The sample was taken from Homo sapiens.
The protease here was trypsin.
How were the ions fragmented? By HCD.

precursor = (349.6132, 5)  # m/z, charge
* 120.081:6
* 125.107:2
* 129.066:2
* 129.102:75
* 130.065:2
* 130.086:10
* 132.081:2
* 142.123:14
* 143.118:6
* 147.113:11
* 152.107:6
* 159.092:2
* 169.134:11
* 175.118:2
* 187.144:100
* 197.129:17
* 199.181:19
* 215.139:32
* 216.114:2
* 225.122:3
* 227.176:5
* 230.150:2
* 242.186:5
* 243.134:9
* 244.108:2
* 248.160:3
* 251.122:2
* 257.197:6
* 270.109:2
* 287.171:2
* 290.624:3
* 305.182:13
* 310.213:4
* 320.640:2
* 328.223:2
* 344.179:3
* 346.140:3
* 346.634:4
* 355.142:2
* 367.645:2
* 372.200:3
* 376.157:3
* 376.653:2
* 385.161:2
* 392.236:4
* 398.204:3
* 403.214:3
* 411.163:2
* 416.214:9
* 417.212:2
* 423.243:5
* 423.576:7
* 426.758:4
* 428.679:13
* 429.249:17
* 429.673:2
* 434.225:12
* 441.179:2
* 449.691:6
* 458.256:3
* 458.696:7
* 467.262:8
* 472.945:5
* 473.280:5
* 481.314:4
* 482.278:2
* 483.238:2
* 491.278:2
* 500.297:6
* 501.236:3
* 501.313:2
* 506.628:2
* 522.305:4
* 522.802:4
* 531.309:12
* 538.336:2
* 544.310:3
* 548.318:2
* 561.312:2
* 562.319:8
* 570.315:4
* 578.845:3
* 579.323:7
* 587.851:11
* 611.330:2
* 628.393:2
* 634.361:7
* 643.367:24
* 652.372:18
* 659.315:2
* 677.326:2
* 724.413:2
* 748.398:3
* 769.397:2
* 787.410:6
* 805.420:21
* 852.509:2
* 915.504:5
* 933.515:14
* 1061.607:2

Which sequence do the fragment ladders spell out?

Precursor (5+) at m/z 349.6132: neutral mass 1743.030 Da.

y series | from C-terminus | start H2O + H+ (19.018):
y1 147.113: +128.095 = K
y2 248.160: +101.047 = T
y3 305.182: +57.022 = G
y4 434.225: +129.043 = E
y5 562.319: +128.094 = K
y6 748.398: +186.079 = W
y7 805.420: +57.022 = G
y8 933.515: +128.095 = K
y9 1061.607: +128.092 = K
Between the last y ion and the whole peptide (MH+): 682.43 = an open gap

b series, read from the N-terminus, starting from a proton (1.007):
b2 227.176: +226.169 = tentatively L/I + L/I
b3 328.223: +101.047 = T

Given the precursor mass, the b ion at 328.223 and the y ion at 1061.607 break bonds that are 355.21 apart: an open gap

Together the steps give <gap 226.169>T<gap 355.21>KKGWKEGTK, with each open stretch written as its mass.

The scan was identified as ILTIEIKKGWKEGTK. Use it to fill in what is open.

226.169 = IL (calculated 226.168)
355.21 = IEI (calculated 355.211)
Calculated mass 1743.029 Da; observed 1743.030 Da.

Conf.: confident
Peak labels:
m/z 129.10: y1-H2O
m/z 643.37: y11-H2O²⁺
m/z 805.42: y7
m/z 199.18: a2
m/z 652.37: y11²⁺
m/z 933.52: y8
m/z 305.18: y3
m/z 531.31: y9²⁺
m/z 434.23: y4
m/z 587.85: y10²⁺
m/z 147.11: y1
m/z 130.09: y1-NH3
m/z 416.21: y4-H2O
m/z 562.32: y5
m/z 467.26: y8²⁺
m/z 500.30: internal KKGW
m/z 787.41: y7-H2O
m/z 473.28: y12³⁺ M+1
m/z 227.18: b2
m/z 915.50: y8-H2O
m/z 472.95: y12³⁺
m/z 522.80: y9-H2O²⁺ M+1
m/z 310.21: b3-H2O
m/z 522.31: y9-H2O²⁺
m/z 392.24: y10³⁺
m/z 403.21: y7²⁺
m/z 458.26: y8-H2O²⁺
m/z 748.40: y6
m/z 578.85: y10-H2O²⁺
m/z 544.31: y5-H2O
m/z 344.18: internal TIE
m/z 248.16: y2
m/z 372.20: internal KGW
m/z 287.17: y3-H2O
m/z 328.22: b3
m/z 159.09: W immonium
m/z 1061.61: y9
m/z 230.15: y2-H2O
m/z 506.63: y13³⁺